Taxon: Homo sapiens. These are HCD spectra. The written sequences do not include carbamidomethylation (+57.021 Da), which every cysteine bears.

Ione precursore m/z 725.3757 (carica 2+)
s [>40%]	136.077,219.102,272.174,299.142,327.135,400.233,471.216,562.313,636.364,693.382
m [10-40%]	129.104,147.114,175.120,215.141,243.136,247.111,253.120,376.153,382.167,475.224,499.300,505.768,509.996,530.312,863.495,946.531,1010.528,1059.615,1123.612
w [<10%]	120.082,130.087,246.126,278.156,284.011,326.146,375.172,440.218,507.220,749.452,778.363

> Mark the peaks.
immonium Y = 136.077; y1 = 175.120; y2 = 272.174; a2 = 299.142; b2 = 327.135; int. LM[Oxidation]N = 375.172; y3 = 400.233; b3 = 440.218; y4 = 499.300; y8++ = 505.768; y9-CH4SO++ = 530.312; y9++ = 562.313; y5 = 636.364; y6 = 749.452; y7 = 863.495; y8-CH4SO = 946.531; y8 = 1010.528; y9-CH4SO = 1059.615; y9 = 1123.612

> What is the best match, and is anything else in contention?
{"YYLM[Oxidation]NIHVQPR": 0.99}

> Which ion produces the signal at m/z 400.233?
The m/z 400.233 peak is y3, meaning the last 3 residues (QPR), charge 1+.

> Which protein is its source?
6-phosphofructo-2-kinase/fructose-2,6-bisphosphatase 2 (PFKFB2, O60825), residues 240 to 250 (other genes whose proteins hold it: 1).

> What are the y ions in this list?
y1, y2, y3, y4, y5, y6, y7, y8 and y9.

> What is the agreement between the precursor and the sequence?
The mass error is +9.2 ppm, as the calculated m/z is 725.3690.